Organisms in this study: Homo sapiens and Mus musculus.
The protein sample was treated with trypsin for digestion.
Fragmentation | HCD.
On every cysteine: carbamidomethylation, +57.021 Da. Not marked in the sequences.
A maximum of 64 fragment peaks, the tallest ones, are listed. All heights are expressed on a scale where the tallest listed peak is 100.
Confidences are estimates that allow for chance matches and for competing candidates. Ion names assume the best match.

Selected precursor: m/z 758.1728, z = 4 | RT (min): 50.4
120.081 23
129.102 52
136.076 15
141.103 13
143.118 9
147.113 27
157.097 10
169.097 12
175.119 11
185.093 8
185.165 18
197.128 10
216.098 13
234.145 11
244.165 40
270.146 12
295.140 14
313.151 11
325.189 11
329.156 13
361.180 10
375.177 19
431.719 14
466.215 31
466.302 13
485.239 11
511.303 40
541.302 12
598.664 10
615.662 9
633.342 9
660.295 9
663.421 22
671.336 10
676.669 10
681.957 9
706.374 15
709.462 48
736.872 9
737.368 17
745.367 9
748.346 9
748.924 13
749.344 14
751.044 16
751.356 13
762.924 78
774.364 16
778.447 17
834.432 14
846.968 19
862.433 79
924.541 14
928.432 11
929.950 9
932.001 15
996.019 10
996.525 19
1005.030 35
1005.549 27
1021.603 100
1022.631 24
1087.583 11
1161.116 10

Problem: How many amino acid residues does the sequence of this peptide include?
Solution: 28 residues in total.

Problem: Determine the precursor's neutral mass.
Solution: With 1.00728 as the proton mass, (m/z − 1.00728) × 4 = 3028.662 Da.

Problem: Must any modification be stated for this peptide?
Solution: No reportable modification.

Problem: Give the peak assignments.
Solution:
147.113	y1 +K
244.165	y2 +P
709.462	y7
924.541	y9 +SQ
1021.603	y10 +P
511.303	y10 2+
329.156	b3 +RGD
466.215	b4 +H
749.344	b6 +PW
375.177	b6 2+
862.433	b7 +I
431.719	b7 2+
1087.583	b9 +PK
762.924	b13 2+
541.302	b14 3+ +P
846.968	b15 2+ +A
598.664	b16 3+ +T
1005.030	b18 2+ +SQ
1161.116	b21 2+ +PSQ
129.102	y1-H2O
633.342	b11-H2O 2+
932.001	b17-H2O 2+
996.525	b18-NH3 2+
834.432	a7
141.103	internal-PA-CO
157.097	internal-GV
169.097	internal-PA
185.093	internal-PS
197.128	internal-PV
216.098	internal-SQ
270.146	internal-PAT
295.140	internal-SQP-H2O
313.151	internal-SQP
325.189	internal-PVQ
466.302	internal-PVLGV
663.421	internal-PKPVQI

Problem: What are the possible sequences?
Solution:
1. RGDHPWIPKPVQIPATSQPSQPVLGVPK	high, 99%